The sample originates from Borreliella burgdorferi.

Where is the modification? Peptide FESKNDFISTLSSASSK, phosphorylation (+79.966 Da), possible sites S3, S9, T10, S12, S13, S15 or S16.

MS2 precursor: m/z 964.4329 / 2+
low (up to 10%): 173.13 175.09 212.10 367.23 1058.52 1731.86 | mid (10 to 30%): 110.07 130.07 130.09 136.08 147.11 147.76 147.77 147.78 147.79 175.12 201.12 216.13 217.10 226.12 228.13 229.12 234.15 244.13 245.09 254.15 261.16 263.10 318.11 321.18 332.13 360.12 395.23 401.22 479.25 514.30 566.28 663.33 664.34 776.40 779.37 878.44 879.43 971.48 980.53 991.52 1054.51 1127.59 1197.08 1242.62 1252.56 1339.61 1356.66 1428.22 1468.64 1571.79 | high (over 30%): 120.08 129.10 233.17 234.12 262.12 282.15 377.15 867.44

y9 at 867.44, y11 at 1127.59 and y13 at 1356.66 can be matched with the modification on S3, but not with it on S9. A fit to y9 at 867.44, y11 at 1127.59 and y13 at 1356.66 is obtained with S3 and not with T10. Judged by y9 at 867.44, y11 at 1127.59 and y13 at 1356.66, the fit is to S3 and not to S12. So it is S3: FES[Phospho]KNDFISTLSSASSK.

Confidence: 98%
Annotated peaks: 120.08 imm(F), 129.10 y1-18, 867.44 y9, 377.15 int NDF, 1127.59 y11, 1356.66 y13, 566.28 y6, 147.11 y1, 1242.62 y12, 130.09 y1-17, 321.18 y3, 479.25 y5, 234.15 y2, 216.13 y2-18, 980.53 y10